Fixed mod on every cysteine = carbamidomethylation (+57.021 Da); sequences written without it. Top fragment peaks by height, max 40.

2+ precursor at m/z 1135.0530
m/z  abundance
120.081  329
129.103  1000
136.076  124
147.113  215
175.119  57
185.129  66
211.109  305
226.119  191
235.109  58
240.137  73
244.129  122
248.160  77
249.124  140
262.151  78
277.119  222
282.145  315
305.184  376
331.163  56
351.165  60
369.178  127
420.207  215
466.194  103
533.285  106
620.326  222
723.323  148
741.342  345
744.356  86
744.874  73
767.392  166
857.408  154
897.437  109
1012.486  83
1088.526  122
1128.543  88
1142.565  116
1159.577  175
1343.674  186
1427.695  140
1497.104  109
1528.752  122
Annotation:
y(1): 147.113
y(2): 248.160
y(3): 305.184
y(4): 420.207
y(5): 533.285
y(6): 620.326
y(7): 767.392
y(10): 1142.565
y(13): 1427.695
y(14): 1528.752
b(2): 211.109
b(3): 282.145
b(4): 369.178
b(7): 741.342
b(10): 1012.486
y(1)-H2O: 129.103
b(4)-H2O: 351.165
b(5)-H2O: 466.194
b(7)-H2O: 723.323
int(FS): 235.109
int(DK): 244.129
int(EF-CO): 249.124
int(EF): 277.119
int(SDK): 331.163
imm. F: 120.081
Match: LN[Ammonia-loss]ASDKETGLDFVEFSLDGTK [0.75]; else something else [0.25]
Precursor neutral mass: 2268.091 Da

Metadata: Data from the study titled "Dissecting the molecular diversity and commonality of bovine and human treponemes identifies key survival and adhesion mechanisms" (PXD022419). Sample details: material: cell pellet. The proteins underwent trypsin digestion. For these measurements the instrument was Q Exactive.